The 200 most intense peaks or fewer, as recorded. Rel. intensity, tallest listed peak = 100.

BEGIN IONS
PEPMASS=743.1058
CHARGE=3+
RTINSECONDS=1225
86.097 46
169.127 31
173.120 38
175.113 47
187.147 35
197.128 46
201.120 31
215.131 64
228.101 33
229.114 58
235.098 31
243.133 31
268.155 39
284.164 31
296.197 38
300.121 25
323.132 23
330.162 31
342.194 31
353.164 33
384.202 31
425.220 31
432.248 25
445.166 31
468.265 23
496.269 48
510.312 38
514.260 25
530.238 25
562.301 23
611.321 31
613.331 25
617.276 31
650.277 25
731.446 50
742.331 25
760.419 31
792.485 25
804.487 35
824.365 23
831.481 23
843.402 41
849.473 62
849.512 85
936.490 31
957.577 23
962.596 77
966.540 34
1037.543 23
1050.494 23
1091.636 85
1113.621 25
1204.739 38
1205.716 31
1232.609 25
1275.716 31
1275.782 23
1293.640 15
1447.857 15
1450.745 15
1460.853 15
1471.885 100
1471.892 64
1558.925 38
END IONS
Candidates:
1. ITVELISPVALELGTK[Carbamidomethyl]FAIR (confidence 70%)
Measured neutral mass: 2226.296 Da
Labelled peaks: 792.485 y6, 849.512 y7, 962.596 y8, 1091.636 y9, 1204.739 y10, 1275.716 y11, 1471.885 y13, 1558.925 y14, 957.577 y17 2+, 831.481 y7-H2O, 197.128 b2-H2O, 296.197 b3-H2O, 187.147 a2, 284.164 int. SPV, 86.097 Imm-L/I

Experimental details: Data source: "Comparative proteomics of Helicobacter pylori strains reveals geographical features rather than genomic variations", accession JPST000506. Sample conditions: organism: Helicobacter pylori. Enzymatic digestion was performed using trypsin.